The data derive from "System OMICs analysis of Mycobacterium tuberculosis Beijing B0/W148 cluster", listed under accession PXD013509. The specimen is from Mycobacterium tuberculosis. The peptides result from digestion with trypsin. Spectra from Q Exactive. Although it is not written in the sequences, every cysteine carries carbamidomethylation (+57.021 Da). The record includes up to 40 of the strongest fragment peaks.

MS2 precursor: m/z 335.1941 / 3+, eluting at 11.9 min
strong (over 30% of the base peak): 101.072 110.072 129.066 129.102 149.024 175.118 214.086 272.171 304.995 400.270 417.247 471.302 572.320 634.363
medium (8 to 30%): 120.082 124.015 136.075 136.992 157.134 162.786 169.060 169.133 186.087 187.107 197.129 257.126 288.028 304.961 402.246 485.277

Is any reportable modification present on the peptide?
No, nothing to report.

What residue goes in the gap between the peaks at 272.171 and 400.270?
The separation is 128.099, consistent with lysine (K) at residue mass 128.095.

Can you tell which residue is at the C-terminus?
Arginine, symbol R.

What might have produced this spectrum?
IAGQYAKPR
Confidence in the match: confident

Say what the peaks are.
| m/z | ion |
|---|---|
| 175.12 | y1 |
| 272.17 | y2 |
| 400.27 | y3 |
| 471.30 | y4 |
| 634.36 | y5 |
| 157.13 | a2 |
| 101.07 | imm Q |
| 136.08 | imm Y |

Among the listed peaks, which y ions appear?
y1, y2, y3, y4 and y5.

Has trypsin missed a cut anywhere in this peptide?
Count: 0.

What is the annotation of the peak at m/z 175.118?
The signal at m/z 175.118 is annotated y1: the last residue (R), charge 1+.

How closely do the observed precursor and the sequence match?
Error -0.6 ppm vs. calculated m/z 335.1943.